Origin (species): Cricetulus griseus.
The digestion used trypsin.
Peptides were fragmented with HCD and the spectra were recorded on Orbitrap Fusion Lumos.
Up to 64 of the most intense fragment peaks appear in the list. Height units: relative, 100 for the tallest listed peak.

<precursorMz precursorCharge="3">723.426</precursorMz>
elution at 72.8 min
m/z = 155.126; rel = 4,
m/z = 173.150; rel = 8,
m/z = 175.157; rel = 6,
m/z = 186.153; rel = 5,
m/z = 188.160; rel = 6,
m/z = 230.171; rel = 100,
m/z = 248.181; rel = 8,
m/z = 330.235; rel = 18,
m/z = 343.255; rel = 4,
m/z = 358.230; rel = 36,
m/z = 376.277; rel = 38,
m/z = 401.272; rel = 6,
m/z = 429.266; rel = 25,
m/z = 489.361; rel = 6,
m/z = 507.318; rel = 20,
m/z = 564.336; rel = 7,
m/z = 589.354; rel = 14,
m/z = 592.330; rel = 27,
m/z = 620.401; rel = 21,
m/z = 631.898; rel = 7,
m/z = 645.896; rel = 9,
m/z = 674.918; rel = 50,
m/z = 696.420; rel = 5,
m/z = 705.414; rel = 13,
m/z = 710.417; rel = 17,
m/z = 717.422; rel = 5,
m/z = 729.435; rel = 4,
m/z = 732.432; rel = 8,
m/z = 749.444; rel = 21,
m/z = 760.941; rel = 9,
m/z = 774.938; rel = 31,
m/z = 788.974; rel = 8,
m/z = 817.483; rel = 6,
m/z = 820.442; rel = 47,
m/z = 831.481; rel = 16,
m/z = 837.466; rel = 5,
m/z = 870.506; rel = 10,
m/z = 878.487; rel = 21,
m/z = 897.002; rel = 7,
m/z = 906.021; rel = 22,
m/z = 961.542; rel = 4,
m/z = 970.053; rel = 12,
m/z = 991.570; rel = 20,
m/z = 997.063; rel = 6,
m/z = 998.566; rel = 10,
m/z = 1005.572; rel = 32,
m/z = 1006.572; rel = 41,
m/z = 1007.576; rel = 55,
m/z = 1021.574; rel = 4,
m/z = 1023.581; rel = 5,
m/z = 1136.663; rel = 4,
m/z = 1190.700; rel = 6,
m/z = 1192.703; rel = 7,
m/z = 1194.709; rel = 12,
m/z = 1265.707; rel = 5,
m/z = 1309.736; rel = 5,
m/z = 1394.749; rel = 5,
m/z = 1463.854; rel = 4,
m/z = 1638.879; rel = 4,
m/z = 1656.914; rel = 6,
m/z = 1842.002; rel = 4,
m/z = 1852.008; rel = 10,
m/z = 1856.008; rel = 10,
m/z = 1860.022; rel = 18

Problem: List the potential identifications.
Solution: (tmt)-QAYIDK(tmt)LEELMK(tmt) [99%]

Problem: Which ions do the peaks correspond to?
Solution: 230.171 -> intact tag | 330.235 -> a1 | 358.230 -> b1 | 376.277 -> y1 | 401.272 -> a2 | 429.266 -> b2 | 507.318 -> y2 | 564.336 -> a3 | 589.354 -> b6^2 | 592.330 -> b3 | 620.401 -> y3 | 645.896 -> b7^2 | 674.918 -> y7^2 | 705.414 -> b4 | 710.417 -> b8^2 | 717.422 -> p-H2O^3 | 729.435 -> K(tmt)LEE internal | 732.432 -> y8^2 | 749.444 -> y4 | 774.938 -> b9^2 | 788.974 -> y9^2 | 820.442 -> b5 | 831.481 -> b10^2 | 870.506 -> y10^2 | 878.487 -> y5 | 897.002 -> b11^2 | 906.021 -> y11^2 | 991.570 -> y6 | 1463.854 -> y8

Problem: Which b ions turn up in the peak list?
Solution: b1, b2, b3, b4, b5, b6, b7, b8, b9, b10 and b11.